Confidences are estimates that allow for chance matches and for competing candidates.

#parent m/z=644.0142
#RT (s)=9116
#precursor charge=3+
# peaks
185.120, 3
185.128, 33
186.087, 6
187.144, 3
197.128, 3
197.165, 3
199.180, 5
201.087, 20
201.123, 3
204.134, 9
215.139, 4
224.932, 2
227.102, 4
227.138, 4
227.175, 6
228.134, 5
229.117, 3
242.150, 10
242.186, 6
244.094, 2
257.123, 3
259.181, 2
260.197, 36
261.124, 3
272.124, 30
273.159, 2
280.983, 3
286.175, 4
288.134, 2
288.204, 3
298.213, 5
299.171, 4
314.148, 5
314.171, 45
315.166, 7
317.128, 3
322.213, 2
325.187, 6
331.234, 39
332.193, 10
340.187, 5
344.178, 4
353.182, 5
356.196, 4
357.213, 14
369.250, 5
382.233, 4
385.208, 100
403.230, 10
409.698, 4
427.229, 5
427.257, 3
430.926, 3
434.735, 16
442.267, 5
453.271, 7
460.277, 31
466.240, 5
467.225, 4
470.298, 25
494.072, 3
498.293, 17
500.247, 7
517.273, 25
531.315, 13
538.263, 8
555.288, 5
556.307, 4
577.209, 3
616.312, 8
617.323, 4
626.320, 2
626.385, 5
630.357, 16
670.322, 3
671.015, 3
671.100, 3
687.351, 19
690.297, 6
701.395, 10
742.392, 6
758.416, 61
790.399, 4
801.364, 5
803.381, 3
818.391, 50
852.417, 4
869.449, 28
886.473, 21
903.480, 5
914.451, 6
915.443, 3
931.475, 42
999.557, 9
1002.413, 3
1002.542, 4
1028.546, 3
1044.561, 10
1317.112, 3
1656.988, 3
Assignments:
- 758.42: y8
- 818.39: b7
- 931.48: b8
- 869.45: y9-NH3
- 517.27: y5
- 886.47: y9
- 687.35: b6
- 630.36: y6
- 1044.56: b9
- 701.40: y7
- 332.19: y3
- 242.15: int GAI
- 403.23: y4
- 999.56: y10
- 204.13: y2
- 616.31: b5
- 315.17: y3-NH3
- 500.25: y5-NH3
- 914.45: b8-NH3
- 242.19: b2
- 427.23: int INAQ
- 801.36: b7-NH3
- 314.15: int NAQ
- 903.48: a8
- 466.24: b8++
- 790.40: a7
- 356.20: int GAIN
- 344.18: b6++
- 409.70: b7++
- 299.17: int LQG
- 257.12: int QGA
- 670.32: b6-NH3
- 317.13: int NMA
Sequence: KIENMAMLLQGAINAQGK (99%)
Theoretical neutral mass: 1929.0176 Da
Mass error: +1.6 ppm
Explained intensity: 40%
Bonds covered: 13 of 17
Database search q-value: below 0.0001
Source protein: ATP phosphoribosyltransferase (hisG, Q8KB10)
Protein positions: 204-221
Species: Chlorobaculum tepidum
Order not fixed by the main ion series: K1-I2, E3-M5, G17-K18

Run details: The sample analysed here came from Chlorobaculum tepidum TLS. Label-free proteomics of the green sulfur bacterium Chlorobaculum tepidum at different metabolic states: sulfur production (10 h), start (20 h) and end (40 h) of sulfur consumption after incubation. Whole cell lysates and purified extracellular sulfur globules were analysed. Conditions of this sample: material: whole cell lysate; time: 20 hours post incubation. Cleavage enzyme: trypsin. Fragmented using HCD.